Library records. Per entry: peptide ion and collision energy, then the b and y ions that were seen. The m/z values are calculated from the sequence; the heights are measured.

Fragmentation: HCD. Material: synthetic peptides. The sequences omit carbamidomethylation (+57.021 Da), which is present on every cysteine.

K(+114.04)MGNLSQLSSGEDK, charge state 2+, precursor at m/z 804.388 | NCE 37
```text
1365.63 [16] <y13>
1234.59 [37] <y12>
1217.59 [8] <b11>
1063.53 [25] <y10>
950.44 [45] <y9>
863.41 [13] <y8>
745.37 [8] <b6>
735.35 [64] <y7>
622.27 [100] <y6>
545.25 [10] <b4>
535.24 [57] <y5>
448.20 [44] <y4>
431.21 [16] <b3>
391.18 [10] <y3>
374.19 [20] <b2>
262.14 [54] <y2>
147.11 [28] <y1>
```

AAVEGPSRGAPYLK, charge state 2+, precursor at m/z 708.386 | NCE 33
```text
1273.69 [10] <y12>
1269.66 [45] <b13>
1174.62 [61] <y11>
1156.57 [100] <b12>
1045.58 [81] <y10>
988.56 [29] <y9>
896.46 [81] <b10>
825.42 [10] <b9>
768.40 [6] <b8>
672.87 [16] <y13++>
648.37 [6] <y6>
637.35 [42] <y12++>
587.81 [26] <y11++>
578.79 [6] <b12++>
523.29 [48] <y10++>
520.31 [45] <y4>
497.26 [23] <b11++>
494.78 [10] <y9++>
448.73 [13] <b10++>
423.26 [6] <y3>
371.19 [10] <b4>
260.20 [52] <y2>
242.15 [35] <b3>
147.11 [68] <y1>
143.08 [23] <b2>
```

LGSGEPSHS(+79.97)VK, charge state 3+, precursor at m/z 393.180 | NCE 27
```text
920.39 [9] <y8>
734.32 [100] <y6>
550.24 [6] <y4>
532.72 [66] <y10++>
504.21 [25] <y9++>
460.70 [11] <y8++>
413.18 [7] <y3>
367.67 [52] <y6++>
275.62 [3] <y4++>
246.18 [9] <y2>
171.11 [26] <b2>
147.11 [15] <y1>
```

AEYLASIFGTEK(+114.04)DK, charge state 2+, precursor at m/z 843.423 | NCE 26
```text
1539.73 [2] <b13>
1485.76 [3] <y12>
1424.71 [1] <b12>
1322.70 [11] <y11>
1209.61 [53] <y10>
1138.57 [70] <y9>
1051.54 [26] <y8>
952.48 [1] <b9>
938.46 [100] <y7>
895.46 [5] <b8>
807.90 [1] <y13++>
791.39 [56] <y6>
748.39 [7] <b7>
743.38 [17] <y12++>
734.37 [13] <y5>
661.85 [7] <y11++>
635.30 [12] <b6>
633.32 [8] <y4>
605.31 [3] <y10++>
548.27 [20] <b5>
504.28 [8] <y3>
477.23 [22] <b4>
364.15 [50] <b3>
262.14 [5] <y2>
201.09 [11] <b2>
147.11 [2] <y1>
```

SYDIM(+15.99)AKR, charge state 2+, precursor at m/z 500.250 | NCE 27
```text
749.40 [100] <y6>
697.29 [6] <b6>
634.37 [30] <y5>
521.29 [42] <y4>
479.21 [7] <b4>
456.73 [28] <y7++>
375.20 [45] <y6++>
374.25 [15] <y3>
366.13 [57] <b3>
317.69 [18] <y5++>
303.21 [6] <y2>
251.10 [28] <b2>
175.12 [23] <y1>
```

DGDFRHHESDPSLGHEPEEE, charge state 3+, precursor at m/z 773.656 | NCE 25
```text
1325.55 [2] <y12>
1238.52 [1] <y11>
1196.47 [8] <b10>
1123.49 [24] <y10>
1086.45 [5] <b19++>
1026.44 [1] <y9>
1021.93 [6] <b18++>
994.41 [1] <b8>
942.91 [1] <y16++>
939.41 [2] <y8>
908.89 [54] <b16++>
865.37 [3] <b7>
844.36 [16] <b15++>
826.32 [5] <y7>
796.33 [4] <y14++>
775.83 [5] <b14++>
747.32 [3] <b13++>
728.31 [10] <b6>
690.78 [3] <b12++>
647.27 [2] <b11++>
632.24 [4] <y5>
598.74 [100] <b10++>
591.25 [1] <b5>
562.25 [9] <y10++>
541.23 [13] <b9++>
503.20 [40] <y4>
497.71 [19] <b8++>
433.19 [8] <b7++>
406.15 [1] <y3>
277.10 [4] <y2>
148.06 [6] <y1>
```

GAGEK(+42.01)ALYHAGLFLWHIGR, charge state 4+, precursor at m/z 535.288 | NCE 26
```text
928.52 [4] <y7>
912.51 [12] <y15++>
827.45 [26] <y14++>
791.94 [13] <y13++>
781.45 [10] <y6>
735.89 [18] <b14++>
735.39 [15] <y12++>
670.70 [100] <y17+++>
669.36 [9] <b7>
668.36 [26] <y5>
653.86 [17] <y11++>
651.69 [3] <y16+++>
608.67 [59] <y15+++>
585.33 [11] <y10++>
551.97 [41] <y14+++>
549.81 [4] <y9++>
528.29 [18] <y13+++>
490.93 [9] <b14+++>
490.60 [9] <y12+++>
485.24 [9] <b9++>
482.28 [29] <y4>
464.76 [3] <y7++>
436.24 [10] <y11+++>
391.23 [3] <y6++>
345.22 [15] <y3>
334.68 [10] <y5++>
315.13 [3] <b4>
241.65 [13] <y4++>
232.14 [8] <y2>
186.09 [4] <b3>
175.12 [2] <y1>
129.07 [32] <b2>
```

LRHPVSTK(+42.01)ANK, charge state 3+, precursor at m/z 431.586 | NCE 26
```text
886.50 [4] <y8>
791.45 [3] <b7>
789.45 [9] <y7>
690.38 [100] <y6>
603.35 [18] <y5>
590.33 [2] <y10++>
573.82 [5] <b10++>
516.80 [11] <b9++>
512.28 [1] <y9++>
504.30 [3] <b4>
502.30 [9] <y4>
481.28 [12] <b8++>
443.75 [45] <y8++>
407.25 [75] <b3>
345.71 [10] <b6++>
332.19 [7] <y3>
302.19 [30] <b5++>
270.19 [14] <b2>
261.16 [6] <y2>
252.66 [6] <b4++>
204.13 [6] <b3++>
147.11 [7] <y1>
```

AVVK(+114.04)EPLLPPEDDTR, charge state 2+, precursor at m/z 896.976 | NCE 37
```text
1281.63 [11] <y11>
1152.59 [100] <y10>
1055.54 [6] <y9>
942.45 [12] <y8>
829.37 [79] <y7>
732.32 [8] <y6>
644.37 [9] <b11++>
641.36 [5] <b5>
506.22 [8] <y4>
391.19 [17] <y3>
276.17 [61] <y2>
270.18 [5] <b3>
175.12 [16] <y1>
171.11 [15] <b2>
```

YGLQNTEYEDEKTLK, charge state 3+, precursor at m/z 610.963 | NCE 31
```text
1369.65 [15] <y11>
1255.61 [17] <y10>
1154.56 [18] <y9>
1025.52 [64] <y8>
862.45 [54] <y7>
834.41 [100] <y14++>
805.90 [29] <y13++>
749.36 [46] <y12++>
733.41 [51] <y6>
685.33 [51] <y11++>
677.33 [16] <b6>
628.31 [24] <y10++>
618.38 [24] <y5>
577.78 [6] <y9++>
576.28 [7] <b5>
513.26 [28] <y8++>
489.34 [20] <y4>
462.23 [15] <b4>
361.24 [26] <y3>
334.18 [21] <b3>
260.20 [22] <y2>
221.09 [71] <b2>
147.11 [61] <y1>
```

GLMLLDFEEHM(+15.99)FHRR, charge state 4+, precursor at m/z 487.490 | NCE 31
```text
823.40 [19] <y12++>
766.86 [87] <y11++>
710.31 [100] <y10++>
652.80 [56] <y9++>
592.95 [1] <y13+++>
579.27 [19] <y8++>
549.27 [5] <y12+++>
514.75 [15] <y7++>
511.57 [15] <y11+++>
473.88 [5] <y10+++>
468.28 [1] <y3>
450.22 [13] <y6++>
435.54 [10] <y9+++>
415.24 [2] <b4>
381.70 [2] <y5++>
302.15 [11] <b3>
175.12 [14] <y1>
171.11 [24] <b2>
```

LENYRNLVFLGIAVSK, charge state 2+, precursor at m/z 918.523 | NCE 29
```text
1689.93 [12] <b15>
1602.90 [38] <b14>
1503.83 [33] <b13>
1432.79 [31] <b12>
1319.71 [62] <b11>
1262.69 [50] <b10>
1149.61 [45] <b9>
1002.54 [50] <b8>
903.47 [17] <b7>
834.51 [26] <y8>
801.95 [7] <b14++>
797.46 [21] <y14++>
752.42 [19] <b13++>
716.90 [21] <b12++>
687.44 [14] <y7>
660.36 [76] <b11++>
631.85 [14] <b10++>
575.31 [19] <b9++>
574.36 [40] <y6>
517.33 [5] <y5>
404.25 [55] <y4>
333.21 [38] <y3>
234.14 [100] <y2>
147.11 [31] <y1>
```

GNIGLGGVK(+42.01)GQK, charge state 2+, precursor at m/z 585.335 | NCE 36
```text
998.60 [6] <y10>
895.50 [2] <b10>
885.52 [79] <y9>
828.49 [24] <y8>
715.41 [100] <y7>
658.39 [21] <y6>
601.37 [7] <y5>
569.30 [4] <b7>
512.28 [2] <b6>
502.30 [39] <y4>
455.26 [5] <b5>
414.75 [2] <y8++>
342.18 [16] <b4>
332.19 [35] <y3>
285.16 [12] <b3>
275.17 [4] <y2>
172.07 [67] <b2>
147.11 [8] <y1>
```

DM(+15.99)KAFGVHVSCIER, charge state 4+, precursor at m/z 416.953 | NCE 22
```text
765.36 [2] <b7>
763.38 [4] <y6>
664.31 [10] <y5>
624.78 [18] <b11++>
602.30 [16] <y10++>
577.28 [8] <y4>
544.76 [9] <b10++>
528.77 [37] <y9++>
517.26 [14] <y13+++>
501.25 [4] <b9++>
500.26 [3] <y8++>
468.25 [16] <y12+++>
462.20 [7] <b4>
451.71 [9] <b8++>
450.72 [9] <y7++>
417.25 [100] <y3>
401.87 [5] <y10+++>
391.16 [1] <b3>
363.51 [1] <b10+++>
304.16 [59] <y2>
289.14 [1] <y4++>
263.07 [4] <b2>
209.13 [2] <y3++>
175.12 [8] <y1>
```